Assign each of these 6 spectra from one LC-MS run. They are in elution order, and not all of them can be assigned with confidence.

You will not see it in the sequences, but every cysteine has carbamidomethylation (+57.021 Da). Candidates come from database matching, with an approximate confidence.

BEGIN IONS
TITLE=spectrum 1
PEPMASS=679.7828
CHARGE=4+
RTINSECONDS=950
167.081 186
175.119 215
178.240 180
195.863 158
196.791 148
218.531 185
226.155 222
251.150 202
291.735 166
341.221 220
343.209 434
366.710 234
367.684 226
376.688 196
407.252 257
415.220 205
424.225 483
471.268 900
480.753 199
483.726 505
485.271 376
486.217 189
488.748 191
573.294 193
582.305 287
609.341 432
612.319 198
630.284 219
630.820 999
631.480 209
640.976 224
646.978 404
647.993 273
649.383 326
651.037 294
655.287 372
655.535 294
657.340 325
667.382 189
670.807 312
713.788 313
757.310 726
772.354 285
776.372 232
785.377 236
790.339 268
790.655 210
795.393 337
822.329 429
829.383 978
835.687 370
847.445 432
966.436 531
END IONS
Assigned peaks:
175.119 y1
251.150 b2
343.209 y3
366.710 b6-H3PO4²⁺
407.252 b3
424.225 b7-H3PO4²⁺
471.268 y4
483.726 y9²⁺
488.748 b8-H3PO4²⁺
649.383 b5
655.287 p-H3PO4⁴⁺
655.535 p-H3PO4⁴⁺ iso1
657.340 y6
713.788 y13²⁺
757.310 y14²⁺
772.354 y7
829.383 y8
847.445 b7-H3PO4
966.436 y9
Peptide: LHRIET[Phospho]DEESCDNAHGDADQPAR, probability 99%
Modifications: phosphorylation on T6
Formula: C104H163N36O46PS
Cleavages seen: 12 of 22
Taxon: Mus musculus

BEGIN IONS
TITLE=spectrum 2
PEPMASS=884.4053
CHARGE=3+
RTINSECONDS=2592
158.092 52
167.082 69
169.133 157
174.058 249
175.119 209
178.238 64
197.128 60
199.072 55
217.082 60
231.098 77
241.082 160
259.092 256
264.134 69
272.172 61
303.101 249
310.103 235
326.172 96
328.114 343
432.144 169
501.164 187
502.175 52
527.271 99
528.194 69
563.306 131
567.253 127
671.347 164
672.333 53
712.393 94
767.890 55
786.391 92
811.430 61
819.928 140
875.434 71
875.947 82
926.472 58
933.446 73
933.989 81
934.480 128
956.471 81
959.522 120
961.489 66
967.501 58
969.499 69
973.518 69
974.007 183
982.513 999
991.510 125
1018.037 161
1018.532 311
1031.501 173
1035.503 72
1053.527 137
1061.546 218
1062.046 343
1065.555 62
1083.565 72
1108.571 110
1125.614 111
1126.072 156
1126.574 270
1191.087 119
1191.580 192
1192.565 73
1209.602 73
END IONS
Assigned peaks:
158.092 y1-NH3
169.133 int. PV-CO
174.058 b1
175.119 y1
197.128 int. PV
199.072 int. ES-H2O
217.082 int. ES
231.098 int. EE-CO
241.082 int. EE-H2O
259.092 int. EE
303.101 b2
326.172 int. PVE
432.144 b3
501.164 b4-H2O
563.306 y10-H3PO4²⁺
712.393 y13-H3PO4²⁺
819.928 y15-H3PO4²⁺
933.446 y16²⁺
933.989 y17-H3PO4²⁺
959.522 y8
982.513 y18-H3PO4²⁺
1018.037 y19-H3PO4²⁺
1018.532 y19-H3PO4²⁺ iso1
1031.501 y18²⁺
1061.546 y20-H3PO4²⁺
1062.046 y20-H3PO4²⁺ iso1
1126.072 y21-H3PO4²⁺
1126.574 y21-H3PO4²⁺ iso1
Peptide: [Acetyl]-MEESAPVESQGQLPS[Phospho]PHHGSLRR, probability 95%
Modifications: acetylation on the N-terminus and phosphorylation on S15
Formula: C107H172N35O40PS
Cleavages seen: 7 of 22
Taxon: Mus musculus

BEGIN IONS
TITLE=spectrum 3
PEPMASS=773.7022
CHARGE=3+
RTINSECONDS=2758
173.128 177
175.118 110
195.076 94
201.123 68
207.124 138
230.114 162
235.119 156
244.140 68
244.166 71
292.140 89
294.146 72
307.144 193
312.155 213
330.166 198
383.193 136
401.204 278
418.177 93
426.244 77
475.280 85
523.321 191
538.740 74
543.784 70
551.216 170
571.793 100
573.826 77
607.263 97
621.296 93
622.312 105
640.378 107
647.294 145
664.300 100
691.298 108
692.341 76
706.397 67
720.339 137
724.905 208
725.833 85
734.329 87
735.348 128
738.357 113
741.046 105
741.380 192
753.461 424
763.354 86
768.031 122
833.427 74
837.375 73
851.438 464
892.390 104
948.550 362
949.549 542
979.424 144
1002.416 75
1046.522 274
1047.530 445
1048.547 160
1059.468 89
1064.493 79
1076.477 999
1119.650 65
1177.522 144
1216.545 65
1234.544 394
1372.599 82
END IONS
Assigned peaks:
175.118 y1
207.124 int. PH-CO
235.119 int. PH
244.140 b2
292.140 int. PHG
426.244 b4-H3PO4
538.740 y10²⁺
571.793 b10²⁺
607.263 b5-H2O
622.312 b11²⁺
640.378 b6-H3PO4
647.294 y5
720.339 b6-H2O
725.833 y14-H2O²⁺
734.329 y6
738.357 b6
741.046 p-H3PO4³⁺
741.380 p-H3PO4³⁺ iso1
753.461 b7-H3PO4
768.031 p-NH3³⁺
833.427 b7-H2O
851.438 b7
892.390 y8
979.424 y9
1064.493 b20-NH3²⁺
1076.477 y10
1177.522 y11
1216.545 y12-H2O
1234.544 y12
Peptide: SRS[Phospho]LTLLPHGTPSSASPCSQR, probability 85%; alternatively S[Phospho]RSLTLLPHGTPSSASPCSQR, probability 10%
The doubt is over which residue is modified.
Modifications: phosphorylation on S3
Formula: C92H156N31O35PS
Cleavages seen: 11 of 20
Taxon: Mus musculus

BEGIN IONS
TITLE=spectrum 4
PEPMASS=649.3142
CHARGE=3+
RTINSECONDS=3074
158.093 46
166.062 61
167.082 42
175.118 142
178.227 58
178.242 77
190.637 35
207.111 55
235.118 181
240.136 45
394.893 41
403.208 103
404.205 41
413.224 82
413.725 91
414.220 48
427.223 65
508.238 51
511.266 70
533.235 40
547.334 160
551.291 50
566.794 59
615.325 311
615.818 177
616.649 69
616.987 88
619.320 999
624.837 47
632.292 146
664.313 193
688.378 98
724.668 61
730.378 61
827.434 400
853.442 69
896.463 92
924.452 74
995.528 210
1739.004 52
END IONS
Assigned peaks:
158.093 y1-NH3
175.118 y1
207.111 a2
235.118 int. PH
414.220 y7²⁺
427.223 b7²⁺
511.266 b9-H3PO4²⁺
566.794 y10-H3PO4²⁺
615.325 y11-H3PO4²⁺
616.649 p-H3PO4³⁺
616.987 p-H3PO4³⁺ iso1
619.320 b5
664.313 y11²⁺
730.378 y6
827.434 y7
853.442 b7
896.463 y8-H3PO4
995.528 y9-H3PO4
Peptide: SFLRDPHVS[Phospho]PGQLQER, probability 90%
Modifications: phosphorylation on S9
Formula: C81H129N26O28P
Cleavages seen: 5 of 15
Taxon: Mus musculus

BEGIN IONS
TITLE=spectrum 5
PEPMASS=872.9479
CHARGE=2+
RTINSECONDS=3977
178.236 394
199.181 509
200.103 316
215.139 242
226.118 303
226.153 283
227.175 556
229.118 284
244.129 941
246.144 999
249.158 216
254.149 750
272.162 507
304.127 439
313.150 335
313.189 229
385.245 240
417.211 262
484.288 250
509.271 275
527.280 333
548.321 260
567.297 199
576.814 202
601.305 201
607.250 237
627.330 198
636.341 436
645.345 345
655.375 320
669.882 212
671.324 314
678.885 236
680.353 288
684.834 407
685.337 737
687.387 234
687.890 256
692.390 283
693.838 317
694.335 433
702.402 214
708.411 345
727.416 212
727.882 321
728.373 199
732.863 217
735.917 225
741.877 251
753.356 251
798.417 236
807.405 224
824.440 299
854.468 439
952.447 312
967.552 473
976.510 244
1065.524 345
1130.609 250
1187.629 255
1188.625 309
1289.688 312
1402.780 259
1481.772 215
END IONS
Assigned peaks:
199.181 int. LL-CO
200.103 int. AQ
215.139 int. LT
226.118 b2-H2O
227.175 int. LL
229.118 y2-NH3
244.129 b2
246.144 y2
254.149 int. GTL-H2O
272.162 int. GTL
313.150 b3-H3PO4
313.189 int. AQL
385.245 int. GTLL
484.288 b9-H3PO4²⁺
527.280 b5-H3PO4
607.250 b5-H2O
655.375 b6-H3PO4
680.353 y6
684.834 b12-H2O²⁺
685.337 b12-NH3²⁺
693.838 b12²⁺
694.335 b12²⁺ iso1
702.402 y13-H3PO4²⁺
741.877 b13-NH3²⁺
753.356 b6
798.417 b14-NH3²⁺
854.468 b8-H3PO4
952.447 b8
967.552 b9-H3PO4
1065.524 b9
1130.609 b10-H3PO4
1187.629 b11-H3PO4
1188.625 b11-H3PO4 iso1
Peptide: KDS[Phospho]LTKAQLYGTLLN, probability 90%; alternatively KDSLT[Phospho]KAQLYGTLLN, probability 10%
The doubt is over which residue is modified.
Modifications: phosphorylation on S3
Formula: C74H126N19O27P
Cleavages seen: 6 of 14
Taxon: Mus musculus

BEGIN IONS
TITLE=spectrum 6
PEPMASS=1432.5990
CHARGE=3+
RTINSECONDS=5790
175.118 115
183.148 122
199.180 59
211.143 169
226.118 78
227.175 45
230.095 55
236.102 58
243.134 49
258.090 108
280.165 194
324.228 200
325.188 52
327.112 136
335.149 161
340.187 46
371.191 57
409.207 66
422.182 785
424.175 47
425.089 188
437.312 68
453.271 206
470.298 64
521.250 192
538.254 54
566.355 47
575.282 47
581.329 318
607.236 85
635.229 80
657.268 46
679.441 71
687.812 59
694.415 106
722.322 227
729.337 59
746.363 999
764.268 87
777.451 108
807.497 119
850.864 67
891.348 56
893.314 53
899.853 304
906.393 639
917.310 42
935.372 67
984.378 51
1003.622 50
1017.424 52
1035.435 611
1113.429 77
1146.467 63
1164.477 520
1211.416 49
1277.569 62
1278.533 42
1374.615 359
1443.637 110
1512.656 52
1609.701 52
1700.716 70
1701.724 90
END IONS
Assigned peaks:
175.118 y1
183.148 int. IP-CO
199.180 a2
211.143 int. IP
226.118 int. QP
227.175 b2
230.095 int. PC-CO
243.134 int. LE
258.090 int. PC
324.228 b3
325.188 int. QPV
335.149 y2
340.187 int. PLE
371.191 int. LEQ
422.182 y3
425.089 int. PCS[Phospho]
437.312 b4
453.271 int. PLLE
521.250 y4
581.329 int. PLLEQ
635.229 int. PCS[Phospho]PL
657.268 int. PVTEDD
679.441 b6
687.812 y11²⁺
722.322 y12-H3PO4²⁺
729.337 y6-NH3
746.363 y6
764.268 int. PCS[Phospho]PLE
807.497 b7
850.864 y14-H3PO4²⁺
899.853 y14²⁺
906.393 y7
935.372 y15²⁺
984.378 y16-NH3²⁺
1003.622 b9
1017.424 y8-H2O
1035.435 y8
1146.467 y9-H2O
1164.477 y9
1277.569 y10
1374.615 y11
1443.637 y12-H3PO4
1700.716 y14-H3PO4
1701.724 y14-H3PO4 iso1
Peptide: LIPLLEQPVTEDDS[Phospho]EEEFFDAPCS[Phospho]PLEECPQVSCR, probability 60%; alternatively LIPLLEQPVT[Phospho]EDDSEEEFFDAPCS[Phospho]PLEECPQVSCR, probability 40%
The doubt is over which residue is modified.
Taxon: Mus musculus

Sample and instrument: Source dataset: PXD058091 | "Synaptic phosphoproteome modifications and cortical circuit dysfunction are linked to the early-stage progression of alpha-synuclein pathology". The sample originates from Mus musculus. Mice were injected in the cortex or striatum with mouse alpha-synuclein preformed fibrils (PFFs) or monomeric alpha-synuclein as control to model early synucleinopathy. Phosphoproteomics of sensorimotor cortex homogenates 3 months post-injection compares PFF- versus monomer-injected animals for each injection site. The proteins had been digested by trypsin. The mass spectrometer used was Orbitrap Fusion Lumos, with HCD as the fragmentation method.